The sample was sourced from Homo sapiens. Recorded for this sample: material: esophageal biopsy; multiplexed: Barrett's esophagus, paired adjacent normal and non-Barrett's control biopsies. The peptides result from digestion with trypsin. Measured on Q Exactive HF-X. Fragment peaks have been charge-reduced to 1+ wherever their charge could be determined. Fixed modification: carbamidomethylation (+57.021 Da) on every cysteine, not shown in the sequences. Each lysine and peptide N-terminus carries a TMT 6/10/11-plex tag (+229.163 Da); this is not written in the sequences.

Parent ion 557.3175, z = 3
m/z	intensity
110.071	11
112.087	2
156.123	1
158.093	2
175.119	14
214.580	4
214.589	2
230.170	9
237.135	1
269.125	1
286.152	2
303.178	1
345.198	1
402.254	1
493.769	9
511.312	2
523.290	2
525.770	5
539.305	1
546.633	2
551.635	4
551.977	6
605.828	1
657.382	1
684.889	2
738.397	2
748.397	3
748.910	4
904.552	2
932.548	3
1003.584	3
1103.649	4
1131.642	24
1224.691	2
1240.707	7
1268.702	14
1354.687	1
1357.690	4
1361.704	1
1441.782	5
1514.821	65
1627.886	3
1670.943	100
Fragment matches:
1131.642	b6
175.119	y1
1268.702	b7
110.071	immonium H
230.170	intact tag
1240.707	a7
1103.649	a6
932.548	b4
1003.584	b5
112.087	immonium R-NH3
738.397	y6
904.552	a4
286.152	y2-NH3
158.093	y1-NH3
303.178	y2
539.305	y4
Rank 1: SKEEAQHVQR (confidence 99%)
Chemical formula: C65[13C]8H122N20[15N]2O22; Monoisotopic mass: 1668.9313 Da; Error: -0.4 ppm; Share of listed intensity explained: 31%; Bond coverage: 6 of 9; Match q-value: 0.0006; From protein: Complement component C1q receptor (CD93, Q9NPY3); Location: 65-74; Protein's organism: Homo sapiens; Residues the ladder does not order: S1-E4